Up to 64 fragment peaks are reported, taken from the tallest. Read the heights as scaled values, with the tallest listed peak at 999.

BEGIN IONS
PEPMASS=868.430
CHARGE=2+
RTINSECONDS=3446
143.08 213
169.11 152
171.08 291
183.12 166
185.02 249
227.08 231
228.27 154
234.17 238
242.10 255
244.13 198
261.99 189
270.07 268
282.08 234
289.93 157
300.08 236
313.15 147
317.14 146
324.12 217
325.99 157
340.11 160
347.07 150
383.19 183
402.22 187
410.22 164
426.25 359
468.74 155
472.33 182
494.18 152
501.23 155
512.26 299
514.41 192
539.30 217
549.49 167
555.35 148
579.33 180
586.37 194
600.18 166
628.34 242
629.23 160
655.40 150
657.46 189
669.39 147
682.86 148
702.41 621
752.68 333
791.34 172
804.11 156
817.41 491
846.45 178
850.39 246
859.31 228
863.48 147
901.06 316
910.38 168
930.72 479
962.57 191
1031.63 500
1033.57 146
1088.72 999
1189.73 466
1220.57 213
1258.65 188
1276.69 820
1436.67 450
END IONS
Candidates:
  VAEC[Carbamidomethyl]STGTLDYILQR[Label:13C(6)15N(4)], probability 0.99
Modifications: carbamidomethylation on C4 and a heavy SILAC label on R15; Chemical formula: C67[13C]6H120N16[15N]4O26S; Theoretical neutral mass: 1734.8486 Da; Share of listed intensity explained: 45%; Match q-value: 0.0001; Organism: Homo sapiens; Residues whose order the peaks leave open: V1-A2
Peak identities: y9 (1088.72); y11 (1276.69); y5 (702.41); y8 (1031.63); y6 (817.41); y7 (930.72); y10 (1189.73); y12 (1436.67); y3 (426.25); b2 (171.08); y1 (185.02); b3 (300.08); b3-18 (282.08); parent-18^2+ (859.31); y4 (539.30); a2 (143.08); y11-18 (1258.65); y2 (313.15)

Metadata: The sample analysed here came from Homo sapiens. Conditions of this sample: strain: HEK293 Flp-In T-REx; material: whole cell lysate; medium: SILAC DMEM high glucose with 10% dialyzed FBS; time: 72 h after siRNA transfection; silac mix: TRABD siRNA versus non-targeting siRNA. Proteins were subjected to digestion with trypsin. Run on Orbitrap Ascend, fragmented with HCD. Fragments were measured at unit resolution, so match them within 0.5 m/z.